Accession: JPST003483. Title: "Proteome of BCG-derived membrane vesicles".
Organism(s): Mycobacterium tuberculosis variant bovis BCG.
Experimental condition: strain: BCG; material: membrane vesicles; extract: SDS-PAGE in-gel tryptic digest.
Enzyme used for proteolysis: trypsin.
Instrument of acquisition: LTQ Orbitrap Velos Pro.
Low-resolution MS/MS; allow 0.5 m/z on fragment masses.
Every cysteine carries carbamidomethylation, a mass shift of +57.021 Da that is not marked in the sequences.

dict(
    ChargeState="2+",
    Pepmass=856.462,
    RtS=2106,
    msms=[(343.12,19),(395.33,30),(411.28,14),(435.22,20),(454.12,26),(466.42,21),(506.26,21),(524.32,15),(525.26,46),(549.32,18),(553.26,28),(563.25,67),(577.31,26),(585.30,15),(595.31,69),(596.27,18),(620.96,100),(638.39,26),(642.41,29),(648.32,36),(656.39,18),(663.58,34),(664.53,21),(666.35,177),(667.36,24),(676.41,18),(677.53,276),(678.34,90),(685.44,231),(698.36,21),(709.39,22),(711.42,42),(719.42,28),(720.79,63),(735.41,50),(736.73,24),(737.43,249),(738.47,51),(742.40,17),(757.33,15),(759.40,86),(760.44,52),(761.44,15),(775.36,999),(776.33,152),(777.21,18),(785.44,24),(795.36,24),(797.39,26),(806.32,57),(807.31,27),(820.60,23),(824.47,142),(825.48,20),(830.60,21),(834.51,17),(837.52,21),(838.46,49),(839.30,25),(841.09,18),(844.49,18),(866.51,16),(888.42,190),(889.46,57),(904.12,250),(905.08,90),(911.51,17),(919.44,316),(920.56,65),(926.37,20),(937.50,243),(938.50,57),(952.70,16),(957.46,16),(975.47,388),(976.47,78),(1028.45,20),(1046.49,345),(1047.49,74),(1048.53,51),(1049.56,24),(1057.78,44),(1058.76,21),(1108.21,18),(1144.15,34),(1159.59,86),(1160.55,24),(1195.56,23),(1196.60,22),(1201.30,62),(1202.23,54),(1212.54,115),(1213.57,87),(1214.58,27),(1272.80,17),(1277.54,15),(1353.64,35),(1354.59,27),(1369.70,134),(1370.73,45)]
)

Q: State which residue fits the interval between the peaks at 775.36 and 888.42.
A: The match is leucine or isoleucine (L/I): gap 113.06, residue mass 113.08.

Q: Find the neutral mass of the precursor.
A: 1710.909 Da, the result of (m/z minus 1.00728) times 2.

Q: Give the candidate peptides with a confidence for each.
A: AAEAPLLASLPDGALM(+15.99)R
Chance of being right: 99%

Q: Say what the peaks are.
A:
435.22	y3
506.26	y4
563.25	y5
678.34	y6
775.36	y7
888.42	y8
975.47	y9
1046.49	y10
1159.59	y11
1369.70	y13
685.44	y13^2
785.44	y15^2
553.26	b6
666.35	b7
737.43	b8
824.47	b9
937.50	b10
648.32	b7-18
719.42	b8-18
806.32	b9-18
919.44	b10-18
525.26	a6
638.39	a7
709.39	a8
667.36	b7 iso1
738.47	b8 iso1
776.33	y7 iso1
807.31	b9-18 iso1
825.48	b9 iso1
889.46	y8 iso1
920.56	b10-18 iso1
938.50	b10 iso1
976.47	y9 iso1
1047.49	y10 iso1
1160.55	y11 iso1
1370.73	y13 iso1

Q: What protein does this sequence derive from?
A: Bifunctional NAD(P)H-hydrate repair enzyme Nnr (nnr, P9WF11), residues 12 to 28.

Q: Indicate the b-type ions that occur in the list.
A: b6, b7, b8, b9 and b10.

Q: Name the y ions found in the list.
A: y3, y4, y5, y6, y7, y8, y9, y10, y11, y13 and y15.